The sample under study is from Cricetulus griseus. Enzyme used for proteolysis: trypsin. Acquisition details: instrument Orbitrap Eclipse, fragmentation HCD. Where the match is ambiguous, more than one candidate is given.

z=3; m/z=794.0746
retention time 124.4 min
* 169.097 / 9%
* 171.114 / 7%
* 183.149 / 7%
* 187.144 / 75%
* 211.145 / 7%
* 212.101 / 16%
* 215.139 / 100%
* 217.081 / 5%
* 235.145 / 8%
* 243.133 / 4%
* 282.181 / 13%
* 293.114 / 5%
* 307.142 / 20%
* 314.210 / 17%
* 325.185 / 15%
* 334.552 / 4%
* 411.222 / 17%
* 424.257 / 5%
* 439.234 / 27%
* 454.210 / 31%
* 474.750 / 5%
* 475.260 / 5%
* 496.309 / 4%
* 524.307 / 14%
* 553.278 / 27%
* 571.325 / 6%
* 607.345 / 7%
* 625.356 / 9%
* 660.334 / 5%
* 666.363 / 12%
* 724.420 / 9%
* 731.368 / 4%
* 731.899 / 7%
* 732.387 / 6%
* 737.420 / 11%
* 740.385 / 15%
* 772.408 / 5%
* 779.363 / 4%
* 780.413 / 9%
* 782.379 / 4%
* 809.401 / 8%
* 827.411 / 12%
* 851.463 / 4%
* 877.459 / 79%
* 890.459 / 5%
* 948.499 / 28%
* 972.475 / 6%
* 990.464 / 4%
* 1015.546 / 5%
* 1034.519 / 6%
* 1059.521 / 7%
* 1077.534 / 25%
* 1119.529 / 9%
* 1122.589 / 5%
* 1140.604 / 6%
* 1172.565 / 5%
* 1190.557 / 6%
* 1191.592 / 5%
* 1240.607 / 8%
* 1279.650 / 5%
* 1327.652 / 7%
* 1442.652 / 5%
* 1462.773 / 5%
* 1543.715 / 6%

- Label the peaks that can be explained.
  m/z 307.142: y2
m/z 454.210: y3
m/z 553.278: y4
m/z 666.363: y5
m/z 780.413: y6
m/z 877.459: y7
m/z 439.234: y7^2
m/z 948.499: y8
m/z 474.750: y8^2
m/z 1077.534: y9
m/z 1240.607: y10
m/z 1327.652: y11
m/z 1442.652: y12
m/z 1543.715: y13
m/z 215.139: b2
m/z 314.210: b3
m/z 724.420: b7
m/z 1140.604: b11
m/z 1059.521: y9-H2O
m/z 1122.589: b11-H2O
m/z 187.144: a2
m/z 169.097: int PA
m/z 212.101: int PN
m/z 217.081: int TD
m/z 243.133: int LE
m/z 282.181: int PAL
m/z 293.114: int YE
m/z 325.185: int PNI
m/z 411.222: int PALE
m/z 424.257: int PNIV
m/z 524.307: int PALEL
m/z 571.325: int PNIVF
m/z 625.356: int PALELT

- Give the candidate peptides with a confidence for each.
  TLVPALELTDSYEAPNIVFC[+57.0215]K, very strong

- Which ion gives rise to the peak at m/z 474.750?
  m/z 474.750 represents y8^2, namely the last 8 residues (APNIVFCK), charge 2+.